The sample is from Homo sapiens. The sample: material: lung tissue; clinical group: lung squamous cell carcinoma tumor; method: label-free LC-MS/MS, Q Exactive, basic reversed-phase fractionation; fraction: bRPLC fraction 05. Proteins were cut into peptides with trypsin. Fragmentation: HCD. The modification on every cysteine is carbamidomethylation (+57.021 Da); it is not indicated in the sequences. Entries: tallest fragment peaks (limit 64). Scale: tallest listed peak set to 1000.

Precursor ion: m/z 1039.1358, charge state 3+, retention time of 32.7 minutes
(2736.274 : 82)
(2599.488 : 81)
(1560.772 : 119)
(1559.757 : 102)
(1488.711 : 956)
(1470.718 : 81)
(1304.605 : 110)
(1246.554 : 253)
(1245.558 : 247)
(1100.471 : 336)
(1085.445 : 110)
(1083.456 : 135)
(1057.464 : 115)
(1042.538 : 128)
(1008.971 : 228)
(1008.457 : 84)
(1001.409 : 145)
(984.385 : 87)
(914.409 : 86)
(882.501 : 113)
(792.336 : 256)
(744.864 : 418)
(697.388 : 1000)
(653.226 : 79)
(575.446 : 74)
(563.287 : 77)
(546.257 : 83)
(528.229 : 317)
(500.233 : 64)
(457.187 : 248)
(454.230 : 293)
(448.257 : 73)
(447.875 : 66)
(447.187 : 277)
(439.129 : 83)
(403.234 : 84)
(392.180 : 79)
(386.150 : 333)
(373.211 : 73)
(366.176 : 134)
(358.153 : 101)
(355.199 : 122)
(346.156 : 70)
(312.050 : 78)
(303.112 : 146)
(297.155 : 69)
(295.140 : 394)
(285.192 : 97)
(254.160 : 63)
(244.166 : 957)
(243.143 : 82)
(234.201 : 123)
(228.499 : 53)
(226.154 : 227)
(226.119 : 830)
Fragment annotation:
226.119 int PQ
226.154 y_2-H2O
244.166 y_2
285.192 b_2
303.112 int CAA
346.156 int CGK
355.199 y_3-H2O
373.211 y_3
386.150 int PQC
392.180 int LYD
439.129 int DYC
447.187 int PSFD
448.257 b_3
454.230 int PQVE
457.187 int PQCA
546.257 b_4-NH3
563.287 b_4
697.388 y_6
744.864 y_13++
882.501 y_8
984.385 b_7-NH3
1001.409 b_7
1008.457 y_18++
1042.538 y_9
1083.456 b_8-NH3
1100.471 b_8
1304.605 y_11
1470.718 y_13-H2O
1488.711 y_13
1559.757 y_14
1560.772 y_14 isotope
Proposed sequence: [+43.0058]-KLYDYCDVPQCAAPSFDCGKPQVEPK
Reliability: very high, 99%
Also possible: none close
Modified residues: carbamylation on the N-terminus
Mass error: -0.9 ppm
Intensity explained: 71%
Cleavages seen: 13 of 25
From protein: Plasminogen (PLG, P00747)
Organism: Homo sapiens
Precursor neutral mass: 3114.386 Da
Residues the ladder does not order: K1-L2, Y5-D7, P9-A12, P14-S15, F16-D17, G19-K20, P21-V23, P25-K26